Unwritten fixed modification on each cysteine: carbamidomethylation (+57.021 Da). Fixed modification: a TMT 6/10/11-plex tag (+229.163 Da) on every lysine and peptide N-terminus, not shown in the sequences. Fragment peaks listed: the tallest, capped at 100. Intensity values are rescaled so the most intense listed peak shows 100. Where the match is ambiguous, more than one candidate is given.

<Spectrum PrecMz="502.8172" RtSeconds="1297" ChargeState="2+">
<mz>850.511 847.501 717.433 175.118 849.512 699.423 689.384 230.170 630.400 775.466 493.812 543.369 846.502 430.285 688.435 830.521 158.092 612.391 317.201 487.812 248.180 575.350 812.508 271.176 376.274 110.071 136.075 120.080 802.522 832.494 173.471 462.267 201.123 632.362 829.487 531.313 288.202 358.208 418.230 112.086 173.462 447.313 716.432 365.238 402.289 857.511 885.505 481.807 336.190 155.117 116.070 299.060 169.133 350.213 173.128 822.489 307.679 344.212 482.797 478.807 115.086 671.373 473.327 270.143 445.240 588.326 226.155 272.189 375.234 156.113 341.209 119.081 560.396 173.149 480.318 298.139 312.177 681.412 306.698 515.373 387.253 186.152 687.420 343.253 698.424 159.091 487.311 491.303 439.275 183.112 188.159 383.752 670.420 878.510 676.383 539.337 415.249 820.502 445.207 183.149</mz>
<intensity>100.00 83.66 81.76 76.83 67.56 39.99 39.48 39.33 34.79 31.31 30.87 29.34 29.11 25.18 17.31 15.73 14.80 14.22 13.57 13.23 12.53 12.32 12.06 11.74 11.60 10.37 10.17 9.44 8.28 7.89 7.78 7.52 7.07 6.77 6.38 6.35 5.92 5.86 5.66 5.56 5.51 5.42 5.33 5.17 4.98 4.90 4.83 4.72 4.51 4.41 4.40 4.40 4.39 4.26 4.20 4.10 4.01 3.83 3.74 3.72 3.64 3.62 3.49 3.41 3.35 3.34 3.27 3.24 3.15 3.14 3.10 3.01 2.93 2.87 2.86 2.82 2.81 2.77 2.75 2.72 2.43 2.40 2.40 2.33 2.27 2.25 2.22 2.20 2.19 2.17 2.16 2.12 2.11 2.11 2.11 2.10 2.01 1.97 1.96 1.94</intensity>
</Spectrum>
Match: SLLSSIR
Conf.: 0.99
Modified residues: only the fixed ones; Elemental formula: C41[13C]4H82N11[15N]O13; Calculated monoisotopic mass: 1003.6229 Da; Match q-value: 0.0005; Observed mass: 1003.620 Da; Residues whose order the peaks leave open: none
Fragment assignments:
y1 +R: 175.118
y2 +I: 288.202
y3 +S: 375.234
y4 +S: 462.267
y5 +L: 575.350
y6 +L: 688.435
b1 +S: 317.201
b2 +L: 430.285
b3 +L: 543.369
b4 +S: 630.400
b5 +S: 717.433
b6 +I: 830.521
y1-NH3: 158.092
y2-NH3: 271.176
y3-NH3: 358.208
y4-NH3: 445.240
y6-H2O: 670.420
b4-H2O: 612.391
b5-H2O: 699.423
b6-H2O: 812.508
a2: 402.289
a3: 515.373
a6: 802.522
p-H2O++: 493.812
immonium R-NH3: 112.086
intact tag: 230.170

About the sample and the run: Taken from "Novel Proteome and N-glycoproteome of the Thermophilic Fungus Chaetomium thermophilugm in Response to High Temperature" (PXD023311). The sample was prepared from Thermochaetoides thermophila. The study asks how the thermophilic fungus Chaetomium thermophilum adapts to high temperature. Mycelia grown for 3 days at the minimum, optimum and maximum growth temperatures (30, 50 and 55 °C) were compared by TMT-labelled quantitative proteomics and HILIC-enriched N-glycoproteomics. Conditions of this sample: strain: CGMCC 3.17990; material: mycelium; medium: CCM medium; time: 3 days growth; temperature: 30, 50 and 55 °C mixed in one TMT set; fraction: 17. Protein digestion was performed with trypsin. MS2 spectra: HCD, acquired on Q Exactive Plus.